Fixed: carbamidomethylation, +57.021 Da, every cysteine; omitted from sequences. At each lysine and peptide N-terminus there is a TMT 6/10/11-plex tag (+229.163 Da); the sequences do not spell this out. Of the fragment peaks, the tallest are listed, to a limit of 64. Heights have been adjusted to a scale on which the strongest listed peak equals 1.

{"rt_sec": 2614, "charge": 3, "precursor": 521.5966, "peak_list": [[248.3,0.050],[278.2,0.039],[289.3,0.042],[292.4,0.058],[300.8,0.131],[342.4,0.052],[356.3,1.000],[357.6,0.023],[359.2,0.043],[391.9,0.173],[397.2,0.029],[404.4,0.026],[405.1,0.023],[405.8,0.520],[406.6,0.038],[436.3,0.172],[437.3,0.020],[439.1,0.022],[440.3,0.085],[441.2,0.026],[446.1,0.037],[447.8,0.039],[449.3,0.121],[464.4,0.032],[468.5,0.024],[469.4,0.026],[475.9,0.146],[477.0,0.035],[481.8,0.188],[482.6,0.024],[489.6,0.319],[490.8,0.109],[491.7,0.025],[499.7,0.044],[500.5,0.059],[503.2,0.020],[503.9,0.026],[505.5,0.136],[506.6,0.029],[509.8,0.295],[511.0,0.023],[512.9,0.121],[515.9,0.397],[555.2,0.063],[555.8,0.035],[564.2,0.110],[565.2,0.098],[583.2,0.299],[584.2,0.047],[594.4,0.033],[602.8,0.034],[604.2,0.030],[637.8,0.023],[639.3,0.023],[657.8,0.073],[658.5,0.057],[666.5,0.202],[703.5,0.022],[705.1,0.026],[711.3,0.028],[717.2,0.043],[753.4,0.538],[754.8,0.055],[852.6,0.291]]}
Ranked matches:
1) ESHQVSTEFGGR (confident)
Modified residues: only the fixed ones
Theoretical neutral mass: 1561.7688 Da
Precursor mass error: -0.5 ppm
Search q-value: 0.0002
Taxon: Paratrimastix pyriformis
Measured neutral mass: 1561.768 Da
Residues the ladder does not order: S2-H3, T7-E8, G10-R12
Peak labels: y3 289.3, y4 436.3, y7 753.4, y8 852.6, y11^2 602.8, b1 359.2, b3 583.2, b4 711.3, b4^2 356.3, b5^2 405.8, b6^2 449.3, b8^2 564.2, y9-18^2 481.8, b6-18^2 440.3, b10^2 or y6 666.5, precursor-18^3 515.9, y4 isotope 437.3, b3 isotope 584.2

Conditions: The sample originates from Paratrimastix pyriformis. The sample: material: cells; tmt channels: differential centrifugation subcellular fractions (LOPIT). The proteins underwent trypsin digestion. Setup: Orbitrap Fusion, CID. Fragment m/z values are accurate only to about 0.5.